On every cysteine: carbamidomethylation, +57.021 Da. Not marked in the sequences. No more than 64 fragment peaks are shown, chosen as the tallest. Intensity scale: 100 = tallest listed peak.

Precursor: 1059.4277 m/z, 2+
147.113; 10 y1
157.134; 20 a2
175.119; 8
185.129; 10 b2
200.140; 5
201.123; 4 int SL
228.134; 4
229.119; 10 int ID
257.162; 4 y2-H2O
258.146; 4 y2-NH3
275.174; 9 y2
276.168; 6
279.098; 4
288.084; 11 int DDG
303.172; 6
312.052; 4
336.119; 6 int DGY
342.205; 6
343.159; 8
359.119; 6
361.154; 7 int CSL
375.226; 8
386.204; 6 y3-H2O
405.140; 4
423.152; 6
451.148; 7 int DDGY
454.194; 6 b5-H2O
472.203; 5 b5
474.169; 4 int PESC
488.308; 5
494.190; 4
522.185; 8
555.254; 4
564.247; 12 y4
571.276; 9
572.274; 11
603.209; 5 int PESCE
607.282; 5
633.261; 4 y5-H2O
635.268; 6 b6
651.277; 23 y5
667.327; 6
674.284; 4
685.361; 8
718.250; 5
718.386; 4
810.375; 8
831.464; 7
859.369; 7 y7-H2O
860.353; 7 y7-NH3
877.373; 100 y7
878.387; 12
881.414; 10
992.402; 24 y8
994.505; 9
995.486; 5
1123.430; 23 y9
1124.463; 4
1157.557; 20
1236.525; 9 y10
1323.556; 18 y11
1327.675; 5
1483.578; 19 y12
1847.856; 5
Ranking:
  AIDDGYCSLMDPESCEQK (confidence 0.99)
Precursor error: +1.0 ppm | Intensity explained: 62% | Backbone bonds with an ion: 12 of 17 | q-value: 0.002 | Protein: Eukaryotic translation initiation factor 5A-2 (iff-2, Q20751) | Position in protein: 97-114 | Measured neutral mass: 2116.841 Da | Cleavage: one end was not made by the enzyme

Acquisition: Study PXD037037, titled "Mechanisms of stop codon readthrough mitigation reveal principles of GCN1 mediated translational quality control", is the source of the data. The study's record names Caenorhabditis elegans and Homo sapiens. Protein digestion was performed with trypsin. Mass spectrometer Q Exactive HF, fragmentation HCD.